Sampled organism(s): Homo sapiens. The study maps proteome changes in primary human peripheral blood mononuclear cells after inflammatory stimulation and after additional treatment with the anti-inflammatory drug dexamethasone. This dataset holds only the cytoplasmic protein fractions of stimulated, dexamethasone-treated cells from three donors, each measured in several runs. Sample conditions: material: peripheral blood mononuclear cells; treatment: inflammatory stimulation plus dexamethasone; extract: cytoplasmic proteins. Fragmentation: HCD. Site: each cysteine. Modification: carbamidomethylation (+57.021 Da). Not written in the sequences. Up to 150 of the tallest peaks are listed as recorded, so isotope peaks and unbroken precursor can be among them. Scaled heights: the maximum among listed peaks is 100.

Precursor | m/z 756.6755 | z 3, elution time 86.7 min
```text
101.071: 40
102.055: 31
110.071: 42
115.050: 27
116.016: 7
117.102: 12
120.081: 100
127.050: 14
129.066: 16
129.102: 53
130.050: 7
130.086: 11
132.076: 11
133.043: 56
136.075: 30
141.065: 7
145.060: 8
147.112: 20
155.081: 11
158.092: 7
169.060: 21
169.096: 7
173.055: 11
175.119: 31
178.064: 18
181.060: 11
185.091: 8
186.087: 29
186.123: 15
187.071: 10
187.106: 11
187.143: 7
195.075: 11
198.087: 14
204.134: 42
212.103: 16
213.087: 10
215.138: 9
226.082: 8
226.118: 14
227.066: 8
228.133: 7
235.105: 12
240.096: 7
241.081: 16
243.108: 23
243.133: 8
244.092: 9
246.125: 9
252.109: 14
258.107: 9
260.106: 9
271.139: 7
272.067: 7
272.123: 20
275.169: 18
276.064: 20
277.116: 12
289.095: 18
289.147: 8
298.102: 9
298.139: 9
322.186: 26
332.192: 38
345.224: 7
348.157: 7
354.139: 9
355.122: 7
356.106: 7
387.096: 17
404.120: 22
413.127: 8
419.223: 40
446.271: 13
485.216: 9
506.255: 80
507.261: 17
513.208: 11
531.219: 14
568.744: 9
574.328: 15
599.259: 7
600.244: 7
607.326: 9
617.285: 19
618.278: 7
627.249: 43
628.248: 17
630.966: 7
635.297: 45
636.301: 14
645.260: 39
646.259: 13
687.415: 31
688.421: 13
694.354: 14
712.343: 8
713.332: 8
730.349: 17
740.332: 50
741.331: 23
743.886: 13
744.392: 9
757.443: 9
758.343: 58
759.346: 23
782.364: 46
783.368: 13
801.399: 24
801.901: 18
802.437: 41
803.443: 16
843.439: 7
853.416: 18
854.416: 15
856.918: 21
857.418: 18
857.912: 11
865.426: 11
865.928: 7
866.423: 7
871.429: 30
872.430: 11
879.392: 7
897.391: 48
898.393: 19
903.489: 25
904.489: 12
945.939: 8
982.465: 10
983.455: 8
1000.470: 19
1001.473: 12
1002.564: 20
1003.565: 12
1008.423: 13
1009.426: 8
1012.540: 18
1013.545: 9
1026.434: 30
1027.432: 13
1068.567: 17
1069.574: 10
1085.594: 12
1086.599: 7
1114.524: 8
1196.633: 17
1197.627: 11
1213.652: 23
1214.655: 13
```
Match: ETYHNLLEGGQEDFESSGAGK - 0.99
Modified residues: none | Theoretical neutral mass: 2266.9978 Da | Source protein: Keratin, type I cytoskeletal 9 (KRT9, P35527) | Taxon: Homo sapiens | Order not shown by the fragments: E1-H4, G9-Q11
What each peak is: 101.071 [immonium Q]; 102.055 [a1]; 110.071 [immonium H]; 115.050 [internal-GG]; 120.081 [immonium F]; 127.050 [internal-SG-H2O]; 129.066 [internal-GA]; 129.102 [y1-H2O]; 130.086 [y1-NH3]; 136.075 [immonium Y]; 145.060 [internal-SG]; 147.112 [y1]; 158.092 [internal-GQ-CO]; 169.060 [internal-EG-H2O]; 186.087 [internal-GQ]; 186.123 [y2-H2O]; 187.071 [internal-EG]; 187.106 [y2-NH3]; 204.134 [y2]; 213.087 [b2-H2O]; 215.138 [internal-LE-CO]; 226.082 [internal-EGG-H2O]; 228.133 [internal-NL]; 240.096 [internal-QE-H2O]; 243.108 [internal-GGQ]; 243.133 [internal-LE]; 244.092 [internal-EGG]; 252.109 [internal-HN]; 258.107 [internal-QE]; 275.169 [y3]; 277.116 [internal-FE]; 332.192 [y4]; 419.223 [y5]; 506.255 [y6]; 507.261 [y6 iso1]; 513.208 [b4-H2O]; 531.219 [b4]; 568.744 [y11-H2O²⁺]; 617.285 [y7-H2O]; 627.249 [b5-H2O]; 628.248 [b5-H2O iso1]; 635.297 [y7]; 636.301 [y7 iso1]; 645.260 [b5]; 646.259 [b5 iso1]; 730.349 [a6]; 740.332 [b6-H2O]; 741.331 [b6-H2O iso1]; 758.343 [b6]; 759.346 [b6 iso1]; 782.364 [y8]; 783.368 [y8 iso1]; 843.439 [a7]; 853.416 [b7-H2O]; 854.416 [b7-H2O iso1]; 871.429 [b7]; 872.430 [b7 iso1]; 897.391 [y9]; 898.393 [y9 iso1]; 982.465 [b8-H2O]; 1000.470 [b8]; 1001.473 [b8 iso1]; 1008.423 [y10-H2O]; 1009.426 [y10-H2O iso1]; 1026.434 [y10]; 1027.432 [y10 iso1]